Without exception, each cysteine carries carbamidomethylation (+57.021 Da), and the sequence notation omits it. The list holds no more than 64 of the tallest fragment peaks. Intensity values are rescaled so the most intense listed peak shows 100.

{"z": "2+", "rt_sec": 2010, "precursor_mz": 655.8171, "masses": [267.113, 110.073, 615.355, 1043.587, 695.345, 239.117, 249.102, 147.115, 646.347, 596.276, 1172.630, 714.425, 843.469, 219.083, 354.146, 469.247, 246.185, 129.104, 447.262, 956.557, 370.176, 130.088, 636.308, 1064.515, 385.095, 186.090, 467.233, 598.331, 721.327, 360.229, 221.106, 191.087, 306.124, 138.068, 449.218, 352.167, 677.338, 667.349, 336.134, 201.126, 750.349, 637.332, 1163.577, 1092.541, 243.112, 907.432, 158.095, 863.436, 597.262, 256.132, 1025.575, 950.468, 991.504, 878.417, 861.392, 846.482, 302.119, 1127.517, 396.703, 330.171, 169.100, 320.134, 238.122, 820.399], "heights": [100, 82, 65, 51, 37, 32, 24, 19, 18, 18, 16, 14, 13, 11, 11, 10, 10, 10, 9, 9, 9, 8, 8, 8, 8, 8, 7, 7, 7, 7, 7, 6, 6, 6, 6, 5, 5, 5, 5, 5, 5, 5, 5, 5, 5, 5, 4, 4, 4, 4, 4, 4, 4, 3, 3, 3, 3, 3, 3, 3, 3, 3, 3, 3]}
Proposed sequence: M(ox)ATIQNPYGDGK - probable
Chemical formula: C55H87N15O20S
Monoisotopic mass: 1309.5973 Da
Intensity explained: 13%
Backbone bonds with an ion: 7 of 11
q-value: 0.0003
Fragment annotation: 147.115 y1; 636.308 y6; 750.349 y7; 878.417 y8; 991.504 y9; 1092.541 y10; 1163.577 y11; 219.083 b2; 320.134 b3; 129.104 y1-H2O; 130.088 y1-NH3; 861.392 y8-NH3; 256.132 b3-CH4SO; 302.119 b3-H2O; 191.087 a2
Probable second peptide in the scan: HESLEVPASNVK, 2+, precursor 655.35. Ions: 246.185 y2; 267.113 b2; 354.146 b3; 360.229 y3; 447.262 y4; 467.233 b4; 596.276 b5; 615.355 y6; 695.345 b6; 714.425 y7; 843.469 y8; 863.436 b8; 950.468 b9; 956.557 y9; 1043.587 y10; 1064.515 b10; 1172.630 y11

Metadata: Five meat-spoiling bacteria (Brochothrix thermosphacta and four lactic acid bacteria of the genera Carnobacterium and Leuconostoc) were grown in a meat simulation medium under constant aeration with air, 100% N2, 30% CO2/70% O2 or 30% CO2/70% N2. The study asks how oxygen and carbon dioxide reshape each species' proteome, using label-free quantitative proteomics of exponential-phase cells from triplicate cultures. Recorded for this sample: material: bacterial cells; medium: meat simulation medium; time: exponential growth phase. Proteolysis: trypsin. Fragmentation by HCD; spectra measured on Q Exactive HF-X.